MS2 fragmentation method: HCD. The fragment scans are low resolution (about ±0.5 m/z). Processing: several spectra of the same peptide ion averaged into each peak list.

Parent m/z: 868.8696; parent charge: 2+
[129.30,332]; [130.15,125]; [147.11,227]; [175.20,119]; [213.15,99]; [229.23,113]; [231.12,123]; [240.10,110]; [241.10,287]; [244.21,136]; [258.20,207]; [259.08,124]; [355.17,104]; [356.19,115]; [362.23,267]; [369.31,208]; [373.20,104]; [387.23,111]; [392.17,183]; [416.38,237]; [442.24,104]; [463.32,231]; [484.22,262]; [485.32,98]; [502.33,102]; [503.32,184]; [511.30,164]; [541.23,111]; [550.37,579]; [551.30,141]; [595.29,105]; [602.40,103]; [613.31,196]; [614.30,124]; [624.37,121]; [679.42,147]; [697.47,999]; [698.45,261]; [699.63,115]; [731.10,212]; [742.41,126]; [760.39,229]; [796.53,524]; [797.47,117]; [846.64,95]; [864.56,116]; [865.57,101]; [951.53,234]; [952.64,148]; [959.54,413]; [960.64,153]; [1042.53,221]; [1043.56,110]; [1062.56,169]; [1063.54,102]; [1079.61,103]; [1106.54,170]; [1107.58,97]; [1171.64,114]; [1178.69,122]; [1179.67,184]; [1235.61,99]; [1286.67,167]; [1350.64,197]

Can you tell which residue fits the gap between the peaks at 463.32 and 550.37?
A residue mass of 87.03, that of serine (S), matches the observed gap of 87.05.

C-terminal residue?
Lysine, written K.

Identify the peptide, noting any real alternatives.
EEQDEM[Oxidation]YVFSTSQK
Confidence: firm, 99%

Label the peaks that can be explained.
- 697.47: y6
- 550.37: y5
- 796.53: y7
- 959.54: y8
- 129.30: y1-H2O or y2-H2O²⁺
- 241.10: b2-H2O
- 362.23: y3
- 484.22: b4-H2O
- 698.45: y6 13C
- 463.32: y4
- 760.39: b6-H2O
- 147.11: y1
- 258.20: y2-NH3
- 1350.64: y11
- 613.31: b5-H2O
- 1106.54: y9
- 960.64: y8 13C
- 679.42: y6-H2O
- 551.30: y5 13C
- 231.12: a2
- 797.47: y7 13C
- 387.23: b3
- 502.33: b4
- 1235.61: y10
- 485.32: b4-H2O 13C
- 1107.58: y9 13C

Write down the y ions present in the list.
y1, y3, y4, y5, y6, y7, y8, y9, y10 and y11.

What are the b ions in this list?
b3 and b4.

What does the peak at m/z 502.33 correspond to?
Peak m/z 502.33 -> b4: the first 4 residues (EEQD), charge 1+.

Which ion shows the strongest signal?
Ion: y6. m/z: 697.47. Corresponds to the last 6 residues (FSTSQK), charge 1+.